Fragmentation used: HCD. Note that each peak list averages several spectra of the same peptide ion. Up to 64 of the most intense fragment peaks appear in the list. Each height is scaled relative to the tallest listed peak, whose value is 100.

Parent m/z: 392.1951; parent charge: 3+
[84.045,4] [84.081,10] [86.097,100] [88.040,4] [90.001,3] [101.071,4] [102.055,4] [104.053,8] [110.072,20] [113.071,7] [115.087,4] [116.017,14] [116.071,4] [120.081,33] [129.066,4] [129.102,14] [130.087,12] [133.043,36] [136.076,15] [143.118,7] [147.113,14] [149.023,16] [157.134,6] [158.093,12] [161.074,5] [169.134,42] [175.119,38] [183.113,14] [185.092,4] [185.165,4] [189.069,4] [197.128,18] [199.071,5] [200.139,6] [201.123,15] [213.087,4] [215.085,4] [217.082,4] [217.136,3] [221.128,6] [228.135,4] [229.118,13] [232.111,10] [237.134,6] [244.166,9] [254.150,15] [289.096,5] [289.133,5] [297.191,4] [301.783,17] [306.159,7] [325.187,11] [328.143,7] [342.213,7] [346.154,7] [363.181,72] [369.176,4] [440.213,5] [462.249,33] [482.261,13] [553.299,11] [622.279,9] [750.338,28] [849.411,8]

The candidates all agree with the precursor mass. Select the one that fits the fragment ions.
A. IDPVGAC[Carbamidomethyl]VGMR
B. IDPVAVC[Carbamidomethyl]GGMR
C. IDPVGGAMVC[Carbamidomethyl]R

Choice A, IDPVGAC[Carbamidomethyl]VGMR. Matching b and y ions: 10 for A, 6 for B and 5 for C.

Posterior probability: 99%
Fragment ions: {"imm. L/I": 86.10, "imm. D": 88.04, "int. GA-CO": 101.07, "imm. M": 104.05, "int. GA": 129.07, "imm. C(cam)": 133.04, "y1-NH3": 158.09, "int. GM-CO": 161.07, "int. PV-CO": 169.13, "y1": 175.12, "int. DP-CO": 185.09, "int. GM": 189.07, "int. PV": 197.13, "a2": 201.12, "int. DP": 213.09, "int. VGA": 228.14, "b2": 229.12, "int. PVG": 254.15, "int. GAC[Carbamidomethyl]": 289.10, "y2-NH3": 289.13, "y2": 306.16, "int. PVGA": 325.19, "y3-NH3": 346.15, "y3": 363.18, "int. DPVG": 369.18, "y4": 462.25, "b5": 482.26, "b6": 553.30, "y5": 622.28, "y7": 750.34, "y8": 849.41}